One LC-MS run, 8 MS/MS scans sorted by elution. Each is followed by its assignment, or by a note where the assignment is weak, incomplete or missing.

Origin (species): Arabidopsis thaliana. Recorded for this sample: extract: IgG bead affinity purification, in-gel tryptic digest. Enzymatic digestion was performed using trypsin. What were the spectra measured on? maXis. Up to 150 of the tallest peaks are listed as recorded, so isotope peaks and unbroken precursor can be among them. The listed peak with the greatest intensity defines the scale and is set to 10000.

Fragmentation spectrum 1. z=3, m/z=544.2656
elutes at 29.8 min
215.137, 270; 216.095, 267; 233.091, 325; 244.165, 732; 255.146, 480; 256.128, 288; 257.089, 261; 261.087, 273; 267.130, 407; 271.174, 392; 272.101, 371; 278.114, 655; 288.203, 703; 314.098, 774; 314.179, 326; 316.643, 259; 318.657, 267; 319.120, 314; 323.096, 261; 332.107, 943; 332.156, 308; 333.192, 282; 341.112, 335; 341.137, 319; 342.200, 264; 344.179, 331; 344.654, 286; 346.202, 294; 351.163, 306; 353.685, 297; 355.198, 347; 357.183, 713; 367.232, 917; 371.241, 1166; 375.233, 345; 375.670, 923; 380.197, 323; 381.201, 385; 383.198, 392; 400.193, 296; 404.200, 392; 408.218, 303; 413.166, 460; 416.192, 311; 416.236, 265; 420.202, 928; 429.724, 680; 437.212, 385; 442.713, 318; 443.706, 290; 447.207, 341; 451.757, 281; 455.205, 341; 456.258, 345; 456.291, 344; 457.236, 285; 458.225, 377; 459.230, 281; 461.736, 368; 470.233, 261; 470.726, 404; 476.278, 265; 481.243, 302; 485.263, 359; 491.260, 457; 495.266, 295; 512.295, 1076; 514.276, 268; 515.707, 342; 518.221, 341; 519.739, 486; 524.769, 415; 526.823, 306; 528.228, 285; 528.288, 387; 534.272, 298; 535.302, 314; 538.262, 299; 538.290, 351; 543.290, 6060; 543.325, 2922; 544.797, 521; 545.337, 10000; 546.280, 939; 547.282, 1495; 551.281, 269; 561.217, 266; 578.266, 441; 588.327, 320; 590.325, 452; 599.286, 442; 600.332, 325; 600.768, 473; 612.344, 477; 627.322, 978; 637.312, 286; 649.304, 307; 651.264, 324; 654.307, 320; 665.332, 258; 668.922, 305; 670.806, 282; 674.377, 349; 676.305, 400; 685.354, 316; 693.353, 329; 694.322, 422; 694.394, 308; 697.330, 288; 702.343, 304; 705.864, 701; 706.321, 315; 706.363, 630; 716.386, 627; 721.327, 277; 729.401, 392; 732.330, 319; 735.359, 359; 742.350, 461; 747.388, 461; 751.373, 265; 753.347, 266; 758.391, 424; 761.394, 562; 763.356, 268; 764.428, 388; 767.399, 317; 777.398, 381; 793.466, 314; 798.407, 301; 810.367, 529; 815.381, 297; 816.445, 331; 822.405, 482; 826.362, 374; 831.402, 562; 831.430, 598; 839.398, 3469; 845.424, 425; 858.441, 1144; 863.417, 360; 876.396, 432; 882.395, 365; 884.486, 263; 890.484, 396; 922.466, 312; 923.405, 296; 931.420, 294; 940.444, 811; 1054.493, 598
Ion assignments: 375.233 (y3) | 420.202 (y7++) | 470.726 (y8++) | 495.266 (y4-NH3) | 512.295 (y4) | 538.262 (precursor-NH3+++) | 600.768 (y10-NH3++) | 627.322 (y5) | 742.350 (y6) | 839.398 (y7) | 923.405 (y8-NH3) | 940.444 (y8) | 1054.493 (y9)
Assignment: EALVYNTPDDHVTR selected as M+1 - 98%
Elemental formula: C70H108N20O25 | Intensity explained: 12% | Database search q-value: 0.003

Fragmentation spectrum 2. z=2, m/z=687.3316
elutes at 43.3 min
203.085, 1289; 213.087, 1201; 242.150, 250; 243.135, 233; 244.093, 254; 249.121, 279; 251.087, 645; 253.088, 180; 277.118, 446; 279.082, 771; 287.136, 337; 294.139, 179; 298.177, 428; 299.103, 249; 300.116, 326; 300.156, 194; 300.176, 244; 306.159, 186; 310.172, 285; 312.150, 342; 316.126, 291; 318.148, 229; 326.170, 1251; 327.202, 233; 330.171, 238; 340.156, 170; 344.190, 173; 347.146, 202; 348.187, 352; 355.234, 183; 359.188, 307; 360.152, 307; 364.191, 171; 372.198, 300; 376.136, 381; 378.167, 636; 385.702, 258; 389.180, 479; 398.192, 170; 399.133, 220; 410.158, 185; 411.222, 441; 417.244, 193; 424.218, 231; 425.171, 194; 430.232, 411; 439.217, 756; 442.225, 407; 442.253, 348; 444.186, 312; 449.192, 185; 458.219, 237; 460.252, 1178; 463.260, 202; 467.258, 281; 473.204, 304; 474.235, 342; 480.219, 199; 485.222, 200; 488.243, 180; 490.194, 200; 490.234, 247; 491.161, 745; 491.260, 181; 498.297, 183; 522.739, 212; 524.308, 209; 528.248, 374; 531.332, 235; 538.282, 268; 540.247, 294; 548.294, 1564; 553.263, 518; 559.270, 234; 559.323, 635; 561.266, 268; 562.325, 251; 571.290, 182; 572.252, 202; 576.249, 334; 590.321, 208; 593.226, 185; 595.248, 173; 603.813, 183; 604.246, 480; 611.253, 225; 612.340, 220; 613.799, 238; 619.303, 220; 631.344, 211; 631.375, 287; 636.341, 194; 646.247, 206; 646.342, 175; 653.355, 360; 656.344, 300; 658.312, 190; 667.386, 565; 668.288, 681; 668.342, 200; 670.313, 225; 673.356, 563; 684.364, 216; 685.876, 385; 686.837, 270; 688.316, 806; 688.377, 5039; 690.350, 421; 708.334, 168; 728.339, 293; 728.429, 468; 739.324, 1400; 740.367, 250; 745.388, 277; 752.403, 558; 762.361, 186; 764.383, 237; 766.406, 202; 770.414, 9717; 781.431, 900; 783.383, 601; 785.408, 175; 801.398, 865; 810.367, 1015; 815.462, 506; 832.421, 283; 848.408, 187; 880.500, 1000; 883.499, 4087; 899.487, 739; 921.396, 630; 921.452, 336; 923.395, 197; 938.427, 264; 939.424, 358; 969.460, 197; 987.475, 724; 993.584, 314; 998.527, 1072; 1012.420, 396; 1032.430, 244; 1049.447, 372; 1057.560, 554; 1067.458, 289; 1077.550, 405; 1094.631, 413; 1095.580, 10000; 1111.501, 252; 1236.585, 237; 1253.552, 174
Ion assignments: 213.087 (int PD) | 251.087 (a2) | 279.082 (b2) | 287.136 (y2-NH3) | 326.170 (int PDL) | 376.136 (b3) | 442.253 (y8++) | 460.252 (y4) | 467.258 (int PNVGV) | 473.204 (int M(ox)PDL) | 491.161 (b4) | 540.247 (b5-CH4SO) | 548.294 (y10++) | 559.323 (y5) | 576.249 (a5) | 604.246 (b5) | 673.356 (y6) | 752.403 (y7-H2O) | 770.414 (y7) | 883.499 (y8) | 998.527 (y9) | 1095.580 (y10)
Assignment: MM(ox)PDLPNVGVER - 55% or M(ox)MPDLPNVGVER - 40%

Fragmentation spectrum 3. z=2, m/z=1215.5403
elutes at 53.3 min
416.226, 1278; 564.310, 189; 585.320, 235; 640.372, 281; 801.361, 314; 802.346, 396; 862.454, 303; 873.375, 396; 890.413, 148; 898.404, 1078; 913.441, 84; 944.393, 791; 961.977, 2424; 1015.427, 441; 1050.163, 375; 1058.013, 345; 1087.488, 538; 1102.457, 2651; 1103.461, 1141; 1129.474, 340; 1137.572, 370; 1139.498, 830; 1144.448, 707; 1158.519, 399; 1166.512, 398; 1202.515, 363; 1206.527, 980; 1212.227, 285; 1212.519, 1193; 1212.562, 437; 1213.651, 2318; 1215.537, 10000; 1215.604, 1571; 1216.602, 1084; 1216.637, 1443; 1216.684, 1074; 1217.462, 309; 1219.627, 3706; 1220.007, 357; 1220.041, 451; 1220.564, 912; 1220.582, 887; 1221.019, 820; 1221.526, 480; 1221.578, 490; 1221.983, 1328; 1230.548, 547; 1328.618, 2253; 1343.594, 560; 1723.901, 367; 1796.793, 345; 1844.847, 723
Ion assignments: 802.346 (b7) | 873.375 (b8) | 944.393 (y9) | 1015.427 (y10) | 1087.488 (b10) | 1102.457 (y11) | 1103.461 (y11 isotope) | 1158.519 (b11) | 1206.527 (precursor-H2O++) | 1215.537 (precursor++) | 1328.618 (b13) | 1343.594 (y14)
Assignment: EVEDSELADVAAVSAGNNHEVGSM - 90%
Elemental formula: C98H156N28O42S | Intensity explained: 40% | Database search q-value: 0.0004

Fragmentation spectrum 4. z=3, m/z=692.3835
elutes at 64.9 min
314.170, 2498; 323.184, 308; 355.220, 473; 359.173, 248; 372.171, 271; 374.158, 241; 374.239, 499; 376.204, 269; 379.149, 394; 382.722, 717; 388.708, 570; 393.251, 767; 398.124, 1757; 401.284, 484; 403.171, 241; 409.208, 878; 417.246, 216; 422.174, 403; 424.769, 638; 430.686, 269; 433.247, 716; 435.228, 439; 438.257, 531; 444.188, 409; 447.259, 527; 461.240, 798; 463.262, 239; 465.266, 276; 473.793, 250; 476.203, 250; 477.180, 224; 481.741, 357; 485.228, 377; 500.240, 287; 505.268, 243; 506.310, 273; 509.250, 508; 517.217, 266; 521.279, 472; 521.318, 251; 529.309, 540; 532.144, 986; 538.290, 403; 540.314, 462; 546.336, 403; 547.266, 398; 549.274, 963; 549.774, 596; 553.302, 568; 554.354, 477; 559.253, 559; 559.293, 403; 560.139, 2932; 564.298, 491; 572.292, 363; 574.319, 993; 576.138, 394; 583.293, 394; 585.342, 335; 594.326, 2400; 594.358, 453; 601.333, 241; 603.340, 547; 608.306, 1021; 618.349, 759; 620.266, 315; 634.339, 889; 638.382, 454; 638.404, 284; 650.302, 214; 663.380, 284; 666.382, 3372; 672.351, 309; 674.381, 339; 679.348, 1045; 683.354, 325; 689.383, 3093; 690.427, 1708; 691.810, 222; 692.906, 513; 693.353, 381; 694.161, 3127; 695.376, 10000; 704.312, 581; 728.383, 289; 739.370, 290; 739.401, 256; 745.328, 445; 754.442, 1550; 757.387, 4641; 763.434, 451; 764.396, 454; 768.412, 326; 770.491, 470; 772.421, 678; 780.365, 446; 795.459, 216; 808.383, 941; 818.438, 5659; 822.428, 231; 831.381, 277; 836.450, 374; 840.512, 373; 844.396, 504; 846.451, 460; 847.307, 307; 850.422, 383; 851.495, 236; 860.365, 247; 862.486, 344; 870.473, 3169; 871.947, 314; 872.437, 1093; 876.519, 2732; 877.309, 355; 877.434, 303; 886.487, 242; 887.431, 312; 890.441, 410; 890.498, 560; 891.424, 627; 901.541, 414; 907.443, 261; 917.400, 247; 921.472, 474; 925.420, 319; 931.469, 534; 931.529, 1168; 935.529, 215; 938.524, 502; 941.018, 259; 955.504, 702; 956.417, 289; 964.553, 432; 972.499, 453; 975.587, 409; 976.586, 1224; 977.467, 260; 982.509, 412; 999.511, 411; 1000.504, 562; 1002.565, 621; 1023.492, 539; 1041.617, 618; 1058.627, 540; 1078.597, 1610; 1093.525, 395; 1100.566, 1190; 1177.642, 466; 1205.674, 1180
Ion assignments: 374.239 (y3) | 594.326 (y5) | 603.340 (b11++) | 638.382 (a6) | 666.382 (b6) | 757.387 (y6) | 763.434 (b7) | 870.473 (y7) | 876.519 (b8) | 975.587 (b9) | 999.511 (y8) | 1058.627 (b10-H2O) | 1100.566 (y9) | 1205.674 (b11)
Assignment: (ac)-LPGEKVPLVTELYGYNLK - 85%
Elemental formula: C98H155N21O28 | Intensity explained: 19% | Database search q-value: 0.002

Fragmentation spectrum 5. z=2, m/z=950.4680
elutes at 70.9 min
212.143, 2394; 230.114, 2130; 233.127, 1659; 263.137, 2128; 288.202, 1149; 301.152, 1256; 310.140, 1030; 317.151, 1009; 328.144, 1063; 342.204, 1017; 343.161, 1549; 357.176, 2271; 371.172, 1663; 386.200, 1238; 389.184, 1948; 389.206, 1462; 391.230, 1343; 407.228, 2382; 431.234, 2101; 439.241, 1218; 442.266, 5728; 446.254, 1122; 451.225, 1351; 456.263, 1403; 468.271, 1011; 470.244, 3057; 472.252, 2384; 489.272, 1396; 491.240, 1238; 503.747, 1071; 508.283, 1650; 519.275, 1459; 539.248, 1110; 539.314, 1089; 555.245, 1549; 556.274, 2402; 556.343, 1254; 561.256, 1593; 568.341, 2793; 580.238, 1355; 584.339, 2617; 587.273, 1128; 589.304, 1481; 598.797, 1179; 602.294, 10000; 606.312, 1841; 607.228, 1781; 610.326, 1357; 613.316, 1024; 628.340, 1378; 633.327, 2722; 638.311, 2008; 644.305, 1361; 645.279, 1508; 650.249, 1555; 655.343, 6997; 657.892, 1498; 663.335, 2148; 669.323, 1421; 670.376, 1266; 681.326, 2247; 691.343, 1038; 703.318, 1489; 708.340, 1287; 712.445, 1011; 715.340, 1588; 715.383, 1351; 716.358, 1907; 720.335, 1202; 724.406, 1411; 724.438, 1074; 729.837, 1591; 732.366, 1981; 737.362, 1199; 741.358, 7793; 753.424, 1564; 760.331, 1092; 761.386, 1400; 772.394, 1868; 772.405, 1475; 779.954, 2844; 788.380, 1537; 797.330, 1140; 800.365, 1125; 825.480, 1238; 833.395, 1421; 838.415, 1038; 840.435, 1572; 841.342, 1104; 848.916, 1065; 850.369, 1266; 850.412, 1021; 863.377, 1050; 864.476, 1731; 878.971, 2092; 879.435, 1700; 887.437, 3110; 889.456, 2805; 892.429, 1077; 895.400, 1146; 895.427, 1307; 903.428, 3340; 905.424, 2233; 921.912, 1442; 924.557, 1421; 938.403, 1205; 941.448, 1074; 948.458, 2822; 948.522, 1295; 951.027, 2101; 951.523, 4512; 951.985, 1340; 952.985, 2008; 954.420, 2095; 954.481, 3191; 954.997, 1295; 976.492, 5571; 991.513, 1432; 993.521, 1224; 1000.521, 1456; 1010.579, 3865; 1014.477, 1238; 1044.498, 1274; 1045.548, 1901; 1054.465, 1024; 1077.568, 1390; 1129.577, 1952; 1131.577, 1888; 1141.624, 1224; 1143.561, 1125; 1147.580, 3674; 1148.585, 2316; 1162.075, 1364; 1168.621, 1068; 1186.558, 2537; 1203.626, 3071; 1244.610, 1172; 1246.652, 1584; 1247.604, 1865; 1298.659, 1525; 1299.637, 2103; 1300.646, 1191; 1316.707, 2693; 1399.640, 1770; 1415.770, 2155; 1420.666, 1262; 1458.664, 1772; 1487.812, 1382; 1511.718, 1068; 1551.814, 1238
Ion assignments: 357.176 (b3) | 442.266 (y4) | 539.248 (b5-NH3) | 556.274 (b5) | 602.294 (y5) | 638.311 (b6-NH3) | 655.343 (b6) | 715.383 (y6) | 941.448 (precursor-H2O++) | 1054.465 (b10-H2O) | 1298.659 (b12) | 1458.664 (b13)
Assignment: DQIQAVC(cam)EAGLIC(cam)PLVN - 75%

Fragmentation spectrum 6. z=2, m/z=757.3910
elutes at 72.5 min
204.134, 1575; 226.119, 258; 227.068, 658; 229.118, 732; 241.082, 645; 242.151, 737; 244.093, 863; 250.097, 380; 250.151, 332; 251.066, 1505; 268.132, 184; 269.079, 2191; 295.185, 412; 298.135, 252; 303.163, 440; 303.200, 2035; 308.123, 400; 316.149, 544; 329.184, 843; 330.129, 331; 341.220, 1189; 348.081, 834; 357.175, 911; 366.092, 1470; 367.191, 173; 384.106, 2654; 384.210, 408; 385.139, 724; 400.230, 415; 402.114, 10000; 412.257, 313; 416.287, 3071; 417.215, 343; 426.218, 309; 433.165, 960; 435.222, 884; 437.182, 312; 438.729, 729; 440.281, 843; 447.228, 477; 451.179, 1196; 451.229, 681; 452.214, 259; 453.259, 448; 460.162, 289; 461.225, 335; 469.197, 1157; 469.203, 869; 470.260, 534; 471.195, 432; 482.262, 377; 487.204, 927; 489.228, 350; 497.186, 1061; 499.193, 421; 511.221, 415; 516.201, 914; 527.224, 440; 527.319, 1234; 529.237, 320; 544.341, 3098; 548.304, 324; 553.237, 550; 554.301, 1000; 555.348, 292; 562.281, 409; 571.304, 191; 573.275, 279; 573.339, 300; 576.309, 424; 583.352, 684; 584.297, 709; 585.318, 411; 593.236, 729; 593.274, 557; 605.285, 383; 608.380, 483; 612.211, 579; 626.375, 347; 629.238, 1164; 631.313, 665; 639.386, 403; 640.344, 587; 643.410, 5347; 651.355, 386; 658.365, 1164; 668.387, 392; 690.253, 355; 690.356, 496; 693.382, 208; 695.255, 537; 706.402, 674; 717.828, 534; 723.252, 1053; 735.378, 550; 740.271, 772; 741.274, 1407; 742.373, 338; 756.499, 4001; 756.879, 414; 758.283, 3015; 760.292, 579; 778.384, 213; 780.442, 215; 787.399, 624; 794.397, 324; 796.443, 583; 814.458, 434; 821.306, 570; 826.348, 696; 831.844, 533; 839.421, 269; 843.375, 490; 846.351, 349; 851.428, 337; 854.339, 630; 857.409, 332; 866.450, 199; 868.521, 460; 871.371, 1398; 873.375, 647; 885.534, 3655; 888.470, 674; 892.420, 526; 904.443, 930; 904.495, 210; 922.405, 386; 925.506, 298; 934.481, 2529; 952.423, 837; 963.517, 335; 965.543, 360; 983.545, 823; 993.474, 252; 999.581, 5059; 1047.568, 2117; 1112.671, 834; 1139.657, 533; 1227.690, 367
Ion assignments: 204.134 (y2) | 229.118 (int DL) | 242.151 (int QL) | 244.093 (int NE) | 269.079 (b2-H2O) | 303.200 (y3) | 341.220 (int IVQ) | 357.175 (int LNE) | 384.106 (b3-H2O) | 402.114 (b3) | 416.287 (y4) | 470.260 (int LNEI) | 497.186 (b4-H2O) | 527.319 (y5-NH3) | 544.341 (y5) | 612.211 (b5-NH3) | 626.375 (y6-NH3) | 629.238 (b5) | 643.410 (y6) | 740.271 (b6-H2O) | 843.375 (a7) | 854.339 (b7-NH3) | 868.521 (y8-NH3) | 871.371 (b7) | 885.534 (y8) | 952.423 (b8-H2O) | 999.581 (y9) | 1112.671 (y10) | 1227.690 (y11)
Assignment: (ac)-EDDLNEIVQLVGK - 60%

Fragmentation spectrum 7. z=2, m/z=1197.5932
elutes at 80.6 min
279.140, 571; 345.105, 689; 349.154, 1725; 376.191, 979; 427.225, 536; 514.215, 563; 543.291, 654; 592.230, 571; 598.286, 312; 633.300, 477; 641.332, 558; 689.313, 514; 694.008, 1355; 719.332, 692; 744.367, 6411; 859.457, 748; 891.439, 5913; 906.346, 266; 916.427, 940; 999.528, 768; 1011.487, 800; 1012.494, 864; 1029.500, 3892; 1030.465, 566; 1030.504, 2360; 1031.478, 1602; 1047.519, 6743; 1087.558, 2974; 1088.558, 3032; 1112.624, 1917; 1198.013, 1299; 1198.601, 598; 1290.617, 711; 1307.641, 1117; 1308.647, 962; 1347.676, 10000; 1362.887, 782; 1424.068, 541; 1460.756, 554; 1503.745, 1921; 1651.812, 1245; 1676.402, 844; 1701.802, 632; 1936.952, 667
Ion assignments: 349.154 (y3) | 719.332 (b7) | 744.367 (y8) | 891.439 (y9) | 1029.500 (b10-H2O) | 1030.504 (b10-H2O isotope) | 1087.558 (y11) | 1088.558 (y11 isotope) | 1347.676 (y13) | 1460.756 (y14) | 1503.745 (b14) | 1936.952 (y19)
Assignment: TLNEGGFQSIPYPVFPGGAIIGC(cam) - 90%
Elemental formula: C110H164N26O32S | Intensity explained: 56% | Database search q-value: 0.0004

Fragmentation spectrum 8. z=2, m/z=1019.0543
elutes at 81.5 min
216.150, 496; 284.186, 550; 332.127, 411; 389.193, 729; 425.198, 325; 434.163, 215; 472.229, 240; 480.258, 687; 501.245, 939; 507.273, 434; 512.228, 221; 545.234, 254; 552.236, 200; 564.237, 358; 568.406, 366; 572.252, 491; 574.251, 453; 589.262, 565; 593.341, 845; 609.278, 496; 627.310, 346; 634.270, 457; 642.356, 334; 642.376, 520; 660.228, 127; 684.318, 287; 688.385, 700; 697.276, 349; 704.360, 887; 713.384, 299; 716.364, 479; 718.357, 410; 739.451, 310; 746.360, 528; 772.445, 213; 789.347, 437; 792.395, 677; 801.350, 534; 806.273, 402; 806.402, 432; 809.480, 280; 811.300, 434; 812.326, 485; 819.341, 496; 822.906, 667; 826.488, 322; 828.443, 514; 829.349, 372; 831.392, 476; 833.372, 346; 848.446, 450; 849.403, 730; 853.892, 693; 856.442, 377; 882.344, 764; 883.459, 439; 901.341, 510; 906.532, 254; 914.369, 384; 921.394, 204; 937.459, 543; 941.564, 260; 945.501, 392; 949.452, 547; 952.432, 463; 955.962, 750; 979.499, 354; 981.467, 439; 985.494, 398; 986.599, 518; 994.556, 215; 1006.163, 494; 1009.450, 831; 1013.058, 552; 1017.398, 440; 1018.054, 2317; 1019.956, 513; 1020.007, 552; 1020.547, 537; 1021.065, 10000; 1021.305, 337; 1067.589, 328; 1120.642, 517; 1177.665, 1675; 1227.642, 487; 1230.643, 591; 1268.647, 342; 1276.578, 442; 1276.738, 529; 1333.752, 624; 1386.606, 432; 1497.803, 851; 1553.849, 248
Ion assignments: 480.258 (y3) | 593.341 (y4) | 704.360 (b6) | 906.532 (y7) | 1120.642 (y9) | 1177.665 (y10) | 1227.642 (b12-NH3) | 1276.738 (y11) | 1333.752 (y12) | 1553.849 (y14)
Assignment: IIEQGYGVGDVISLLWFK - 85%
Elemental formula: C98H149N21O26 | Intensity explained: 12% | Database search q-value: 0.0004